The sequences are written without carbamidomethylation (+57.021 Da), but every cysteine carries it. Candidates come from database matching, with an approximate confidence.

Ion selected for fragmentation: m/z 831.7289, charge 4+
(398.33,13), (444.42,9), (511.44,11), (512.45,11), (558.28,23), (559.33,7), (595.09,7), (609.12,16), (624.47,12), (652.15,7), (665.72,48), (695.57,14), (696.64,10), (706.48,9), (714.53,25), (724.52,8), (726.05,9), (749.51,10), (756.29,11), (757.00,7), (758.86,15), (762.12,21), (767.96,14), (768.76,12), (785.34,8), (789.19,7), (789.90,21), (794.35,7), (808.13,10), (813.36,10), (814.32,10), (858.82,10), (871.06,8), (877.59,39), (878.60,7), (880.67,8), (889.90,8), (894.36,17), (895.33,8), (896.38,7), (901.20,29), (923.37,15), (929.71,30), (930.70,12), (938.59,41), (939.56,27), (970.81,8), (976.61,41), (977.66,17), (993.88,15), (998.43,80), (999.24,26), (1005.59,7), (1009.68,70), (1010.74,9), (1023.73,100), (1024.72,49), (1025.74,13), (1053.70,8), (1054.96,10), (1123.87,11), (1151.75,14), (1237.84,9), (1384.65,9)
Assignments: 558.28 is y_5, 714.53 is y_7, 1023.73 is y_10, 512.45 is y_10 2+, 1237.84 is y_12, 998.43 is y_20 2+, 1054.96 is y_21 2+, 749.51 is y_22 3+, 877.59 is y_28 3+, 901.20 is y_29 3+, 938.59 is y_30 3+, 976.61 is y_31 3+, 1009.68 is y_32 3+, 398.33 is b_4, 511.44 is b_5, 624.47 is b_6, 695.57 is b_7, 880.67 is b_10, 609.12 is b_14 2+, 665.72 is b_15 2+, 808.13 is b_18 2+, 858.82 is b_19 2+, 894.36 is b_20 2+, 929.71 is b_21 2+, 993.88 is b_22 2+, 444.42 is y_4-NH3, 1005.59 is y_10-H2O, 559.33 is y_5 iso1, 1024.72 is y_10 iso1
Proposed sequence: GIKVIIAGAGGAAHLPGMTAAKTTLPVIGVPVQSK (confidence 99%)
Modifications: none; Calculated mass: 3322.9163 Da; Bonds covered: 18 of 34; Species: Bacillus subtilis; Order not fixed by the main ion series: G1-K3, G8-G10, G11-A13, P16-M18, T24-L25, P26-I28, G29-V30, P31-K35

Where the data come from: Source organism: Bacillus subtilis subsp. subtilis str. 168. The sample: strain: 168 trp+; material: cells (intracellular proteins); extract: Arg-C digest; method: LTQ Orbitrap Elite, CID. Fragment ions were generated by CID. MS2 resolution: low (0.5 m/z tolerance).